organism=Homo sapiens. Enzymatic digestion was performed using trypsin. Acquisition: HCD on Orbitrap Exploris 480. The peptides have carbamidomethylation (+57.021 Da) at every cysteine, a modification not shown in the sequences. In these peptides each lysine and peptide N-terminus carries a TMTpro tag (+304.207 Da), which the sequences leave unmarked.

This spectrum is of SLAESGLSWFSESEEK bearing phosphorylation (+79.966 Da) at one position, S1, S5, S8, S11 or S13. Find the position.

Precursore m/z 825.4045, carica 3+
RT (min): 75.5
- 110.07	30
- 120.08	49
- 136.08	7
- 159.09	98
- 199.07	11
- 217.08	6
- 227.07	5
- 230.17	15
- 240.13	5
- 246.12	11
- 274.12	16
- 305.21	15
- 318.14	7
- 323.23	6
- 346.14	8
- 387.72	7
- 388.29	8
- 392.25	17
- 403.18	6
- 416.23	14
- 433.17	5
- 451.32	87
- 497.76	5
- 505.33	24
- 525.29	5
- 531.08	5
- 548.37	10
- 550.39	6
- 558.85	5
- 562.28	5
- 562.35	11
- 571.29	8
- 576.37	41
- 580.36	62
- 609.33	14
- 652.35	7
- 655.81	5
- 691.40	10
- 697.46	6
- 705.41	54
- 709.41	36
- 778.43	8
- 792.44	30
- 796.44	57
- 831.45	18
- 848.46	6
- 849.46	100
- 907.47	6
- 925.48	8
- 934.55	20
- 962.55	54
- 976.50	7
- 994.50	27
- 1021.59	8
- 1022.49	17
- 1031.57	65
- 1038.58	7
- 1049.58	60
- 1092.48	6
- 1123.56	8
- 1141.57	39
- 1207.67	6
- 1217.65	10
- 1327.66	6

Ion(s) y4+ at 796.44 and y5+ at 925.48: match for S11, no match for S13. Judged by b8+ at 1049.58 and y6+ at 1092.48, the fit is to S11 and not to S8. Agreement with b6+ at 849.46, b7+ at 962.55 and b8+ at 1049.58 is found for S11 but not for S5. Site = S11; peptide = SLAESGLSWFS[+79.9663]ESEEK.

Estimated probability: 0.99
Ion assignments:
451.32	y1+
580.36	y2+
709.41	y3+
796.44	y4+
925.48	y5+
1092.48	y6+
392.25	b1+
505.33	b2+
576.37	b3+
705.41	b4+
792.44	b5+
849.46	b6+
962.55	b7+
1049.58	b8+
562.35	y2-H2O+
691.40	y3-H2O+
778.43	y4-H2O+
907.47	y5-H2O+
994.50	y6-H3PO4+
497.76	y6-H3PO4++
1141.57	y7-H3PO4+
571.29	y7-H3PO4++
1327.66	y8-H3PO4+
831.45	b6-H2O+
1031.57	b8-H2O+
1217.65	b9-H2O+
548.37	a3+
934.55	a7+
199.07	internal ES-H2O
217.08	internal ES
246.12	internal SW-CO
274.12	internal SW
120.08	imm. F
159.09	imm. W
305.21	intact tag